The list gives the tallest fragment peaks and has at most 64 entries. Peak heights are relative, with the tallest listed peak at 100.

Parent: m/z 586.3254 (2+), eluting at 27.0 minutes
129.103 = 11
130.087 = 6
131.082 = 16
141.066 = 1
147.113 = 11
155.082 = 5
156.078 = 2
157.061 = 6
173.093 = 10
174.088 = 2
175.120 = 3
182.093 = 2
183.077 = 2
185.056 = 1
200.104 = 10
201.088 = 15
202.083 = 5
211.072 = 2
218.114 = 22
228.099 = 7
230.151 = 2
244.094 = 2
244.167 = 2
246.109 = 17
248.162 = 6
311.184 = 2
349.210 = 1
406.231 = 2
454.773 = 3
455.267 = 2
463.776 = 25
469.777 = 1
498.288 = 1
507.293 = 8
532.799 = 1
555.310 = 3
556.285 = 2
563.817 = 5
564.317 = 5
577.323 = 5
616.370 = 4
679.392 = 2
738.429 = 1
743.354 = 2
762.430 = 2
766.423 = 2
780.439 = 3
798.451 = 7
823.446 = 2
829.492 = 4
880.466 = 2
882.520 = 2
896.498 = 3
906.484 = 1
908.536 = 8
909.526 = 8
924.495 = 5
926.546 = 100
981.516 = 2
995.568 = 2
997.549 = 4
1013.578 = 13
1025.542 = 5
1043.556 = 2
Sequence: [+57.0215]-TSPGRPLGTTK [0.75]
Annotation: y1-H2O = 129.10, y1-NH3 = 130.09, a1 = 131.08, y1 = 147.11, internal PG = 155.08, a2 = 218.11, b2-H2O = 228.10, y2-H2O = 230.15, b2 = 246.11, y2 = 248.16, internal PGR = 311.18, y3 = 349.21, y4 = 406.23, y9-H2O(2+) = 454.77, y9-NH3(2+) = 455.27, y9(2+) = 463.78, y10-H2O(2+) = 498.29, y10(2+) = 507.29, b5 = 556.29, parent-H2O(2+) = 577.32, y6 = 616.37, a7 = 738.43, b7 = 766.42, b8 = 823.45, y8 = 829.49, a9 = 896.50, b9-H2O = 906.48, y9-H2O = 908.54, y9-NH3 = 909.53, b9 = 924.50, y9 = 926.55, y10-H2O = 995.57, a10 = 997.55, y10 = 1013.58, b10 = 1025.54

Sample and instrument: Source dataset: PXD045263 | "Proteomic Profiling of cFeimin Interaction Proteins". Sample organism: Homo sapiens. The sample: strain: HSkMC; material: skeletal muscle cells; genotype: overexpression of Flag-tagged cFeimin; treatment: adenoviral infection; bait Flag-cFeimin; time: 48 h differentiation; extract: anti-Flag (DYKDDDK) agarose pull-down; fraction: gel region 50-75 kDa. Digested with trypsin. Instrument: Orbitrap Fusion, HCD.